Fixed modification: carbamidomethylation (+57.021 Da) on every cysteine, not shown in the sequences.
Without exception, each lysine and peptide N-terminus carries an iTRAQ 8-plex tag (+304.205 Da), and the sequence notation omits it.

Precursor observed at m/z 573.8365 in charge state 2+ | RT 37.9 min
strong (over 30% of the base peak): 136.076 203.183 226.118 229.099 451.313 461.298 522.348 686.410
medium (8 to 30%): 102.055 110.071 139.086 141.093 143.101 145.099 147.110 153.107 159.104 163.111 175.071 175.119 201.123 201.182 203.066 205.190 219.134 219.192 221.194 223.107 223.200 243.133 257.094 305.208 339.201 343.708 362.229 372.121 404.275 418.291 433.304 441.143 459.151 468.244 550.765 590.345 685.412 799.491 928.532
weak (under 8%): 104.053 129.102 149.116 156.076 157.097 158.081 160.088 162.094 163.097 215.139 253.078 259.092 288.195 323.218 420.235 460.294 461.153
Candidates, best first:
#1 GVPQIEVT - 95%
PTMs: only the fixed ones
Elemental formula: C44[13C]7H87N12[15N]O16
Error: -1.3 ppm
Intensity explained: 29%
Cleavages seen: 5 of 7
Observed mass: 1145.658 Da
Peptide ends: one end was not made by the enzyme
Residues the ladder does not order: P3-Q4, V7-T8
Peaks accounted for: 461.298 [b2], 686.410 [b4], 362.229 [b1], 305.208 [tag ion], 433.304 [a2], 928.532 [b6], 201.123 [y2-H2O], 468.244 [internal PQIE], 219.134 [y2], 102.055 [y1-H2O], 799.491 [b5], 339.201 [internal PQI]

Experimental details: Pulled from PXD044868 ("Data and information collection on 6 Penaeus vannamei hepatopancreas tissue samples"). The sample was sourced from Penaeus vannamei. Sample conditions: material: hepatopancreas; treatment: white spot syndrome virus infection; time: 12 h post infection. The sample was digested using trypsin. Instrument used: Q Exactive HF.